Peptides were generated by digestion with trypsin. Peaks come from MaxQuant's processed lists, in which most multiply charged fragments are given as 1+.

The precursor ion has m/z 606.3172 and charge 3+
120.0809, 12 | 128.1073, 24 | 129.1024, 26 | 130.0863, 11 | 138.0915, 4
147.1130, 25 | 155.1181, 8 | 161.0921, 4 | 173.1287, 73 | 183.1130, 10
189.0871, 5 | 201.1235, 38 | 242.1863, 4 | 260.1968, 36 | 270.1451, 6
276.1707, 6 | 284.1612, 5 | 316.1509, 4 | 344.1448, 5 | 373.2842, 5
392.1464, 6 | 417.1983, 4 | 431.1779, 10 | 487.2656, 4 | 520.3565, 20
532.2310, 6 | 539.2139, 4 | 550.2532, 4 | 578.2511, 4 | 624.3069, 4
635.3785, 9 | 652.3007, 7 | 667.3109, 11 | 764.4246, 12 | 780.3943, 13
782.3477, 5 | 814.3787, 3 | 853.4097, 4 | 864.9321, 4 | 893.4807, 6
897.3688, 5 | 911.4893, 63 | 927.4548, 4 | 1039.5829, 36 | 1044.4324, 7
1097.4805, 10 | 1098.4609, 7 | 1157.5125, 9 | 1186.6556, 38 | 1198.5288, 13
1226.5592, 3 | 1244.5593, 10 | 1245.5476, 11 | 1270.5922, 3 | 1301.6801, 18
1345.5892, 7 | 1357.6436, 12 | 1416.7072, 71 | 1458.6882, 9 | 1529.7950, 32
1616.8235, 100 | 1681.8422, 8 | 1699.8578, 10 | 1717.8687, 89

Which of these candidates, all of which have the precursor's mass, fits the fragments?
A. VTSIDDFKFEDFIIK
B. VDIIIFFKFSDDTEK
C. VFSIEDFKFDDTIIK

Answer A: VTSIDDFKFEDFIIK.

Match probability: 99%
Marked peaks:
m/z 120.0809: immonium F
m/z 129.1024: y1-H2O
m/z 130.0863: y1-NH3
m/z 147.1130: y1
m/z 161.0921: internal TS-CO
m/z 173.1287: a2
m/z 183.1130: b2-H2O
m/z 189.0871: internal TS
m/z 201.1235: b2
m/z 242.1863: y2-H2O
m/z 260.1968: y2
m/z 270.1451: b3-H2O
m/z 276.1707: internal FK
m/z 316.1509: internal SID
m/z 344.1448: internal IDD
m/z 373.2842: y3
m/z 392.1464: internal FED
m/z 417.1983: internal TSID
m/z 431.1779: internal SIDD
m/z 520.3565: y4
m/z 539.2139: internal FEDF
m/z 635.3785: y5
m/z 764.4246: y6
m/z 893.4807: y7-H2O
m/z 911.4893: y7
m/z 1039.5829: y8
m/z 1186.6556: y9
m/z 1301.6801: y10
m/z 1416.7072: y11
m/z 1529.7950: y12
m/z 1616.8235: y13
m/z 1699.8578: y14-H2O
m/z 1717.8687: y14